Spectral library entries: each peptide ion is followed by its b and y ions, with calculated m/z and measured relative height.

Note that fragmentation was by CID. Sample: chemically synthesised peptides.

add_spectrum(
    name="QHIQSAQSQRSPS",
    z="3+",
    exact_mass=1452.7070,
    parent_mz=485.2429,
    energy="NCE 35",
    mass_to_charge=np.array([626.313, 661.326, 395.196, 574.294, 397.201, 440.717, 446.236, 582.797, 331.167, 333.172, 665.337, 203.103, 789.385, 290.135, 504.746, 507.267, 594.299, 793.395, 430.715, 663.331]),
    height=np.array([1000, 684, 579, 526, 474, 474, 316, 316, 263, 263, 263, 211, 211, 105, 105, 105, 105, 105, 53, 53]),
    assignment=["b11²⁺", "y6", "y7²⁺", "y5", "b7²⁺", "b8²⁺", "y4", "b10²⁺", "y6²⁺", "b6²⁺", "b6", "y2", "y7", "y3", "b9²⁺", "b4", "b5", "b7", "y8²⁺", "y12²⁺"]
)

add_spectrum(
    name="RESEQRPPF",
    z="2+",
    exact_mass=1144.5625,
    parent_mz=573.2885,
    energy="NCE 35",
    mass_to_charge=np.array([360.192, 502.226, 644.352, 393.696, 263.139, 786.385, 860.426, 630.284, 286.151, 989.469, 516.293, 490.749, 373.183, 442.223, 773.394, 251.616, 315.646, 495.238, 166.086]),
    height=np.array([1000, 610, 400, 390, 370, 370, 170, 150, 110, 110, 100, 90, 60, 40, 40, 30, 20, 20, 10]),
    assignment=["y3", "b4", "y5", "b6²⁺", "y2", "b6", "y7", "b5", "b2", "y8", "y4", "b8²⁺", "b3", "b7²⁺", "y6", "b4²⁺", "b5²⁺", "y8²⁺", "y1"]
)

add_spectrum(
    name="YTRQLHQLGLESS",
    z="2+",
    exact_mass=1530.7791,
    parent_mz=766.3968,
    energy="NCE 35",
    mass_to_charge=np.array([670.359, 549.278, 713.875, 799.421, 605.314, 1040.564, 927.480, 662.362, 520.785, 870.432, 464.243, 733.373, 634.341, 1097.585, 1210.669, 421.219, 492.230, 322.124, 400.214, 684.865, 983.516, 1111.574]),
    height=np.array([1000, 530, 480, 480, 420, 370, 360, 320, 190, 190, 170, 100, 90, 70, 60, 30, 30, 20, 20, 20, 20, 10]),
    assignment=["b11²⁺", "b4", "b12²⁺", "b6", "y6", "b8", "b7", "b5", "b8²⁺", "y8", "b7²⁺", "y7", "y11²⁺", "b9", "b10", "b3", "y5", "y3", "b6²⁺", "y12²⁺", "y9", "y10"]
)

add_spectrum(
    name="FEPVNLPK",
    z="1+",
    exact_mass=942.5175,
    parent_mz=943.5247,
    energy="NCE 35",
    mass_to_charge=np.array([667.414, 700.366, 471.293, 587.282, 357.250, 570.361, 797.419, 374.171, 473.239, 277.118, 796.456]),
    height=np.array([1000, 720, 90, 60, 50, 30, 30, 20, 20, 10, 10]),
    assignment=["y6", "b6", "y4", "b5", "y3", "y5", "b7", "b3", "b4", "b2", "y7"]
)

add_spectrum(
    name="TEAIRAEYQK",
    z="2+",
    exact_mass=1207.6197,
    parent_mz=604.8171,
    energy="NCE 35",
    mass_to_charge=np.array([489.772, 1062.521, 771.400, 934.463, 438.235, 978.537, 231.098, 571.320, 794.416, 302.135, 554.293, 638.314, 907.500, 642.357, 275.171, 454.253, 567.277, 467.735, 531.764, 386.203, 415.219, 397.711]),
    height=np.array([1000, 1000, 960, 660, 420, 290, 200, 180, 180, 140, 140, 120, 110, 100, 90, 70, 60, 50, 40, 30, 20, 10]),
    assignment=["y8²⁺", "b9", "b7", "b8", "y3", "y8", "b2", "b5", "y6", "b3", "y9²⁺", "y5", "y7", "b6", "y2", "y7²⁺", "y4", "b8²⁺", "b9²⁺", "b7²⁺", "b4", "y6²⁺"]
)

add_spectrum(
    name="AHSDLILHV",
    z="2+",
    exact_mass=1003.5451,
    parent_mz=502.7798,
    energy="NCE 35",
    mass_to_charge=np.array([444.240, 796.456, 209.103, 750.414, 467.261, 255.145, 637.330, 709.424, 368.229, 296.135, 481.313, 594.397, 524.246, 411.162, 887.473]),
    height=np.array([1000, 900, 570, 390, 340, 240, 140, 130, 120, 70, 70, 70, 60, 50, 10]),
    assignment=["b8²⁺", "y7", "b2", "b7", "y8²⁺", "y2", "b6", "y6", "y3", "b3", "y4", "y5", "b5", "b4", "b8"]
)

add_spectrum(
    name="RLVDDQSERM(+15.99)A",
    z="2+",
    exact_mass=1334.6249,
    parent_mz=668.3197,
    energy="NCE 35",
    mass_to_charge=np.array([484.288, 599.315, 852.352, 737.325, 550.278, 943.448]),
    height=np.array([1000, 909, 636, 545, 273, 182]),
    assignment=["b4", "b5", "y7", "y6", "b9²⁺", "b8"]
)

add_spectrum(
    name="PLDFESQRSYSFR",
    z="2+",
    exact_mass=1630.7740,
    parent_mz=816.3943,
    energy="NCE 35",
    mass_to_charge=np.array([653.812, 515.757, 659.315, 711.326, 326.171, 1457.670, 572.283, 973.474, 409.219, 602.282, 767.868, 1030.506, 1223.569, 1310.601, 473.239, 655.804]),
    height=np.array([1000, 80, 80, 80, 50, 40, 30, 30, 20, 20, 20, 20, 20, 20, 10, 10]),
    assignment=["y10²⁺", "y8²⁺", "y5", "y11²⁺", "b3", "b12", "y4", "b8", "y3", "b5", "y12²⁺", "y8", "b10", "b11", "b4", "b11²⁺"]
)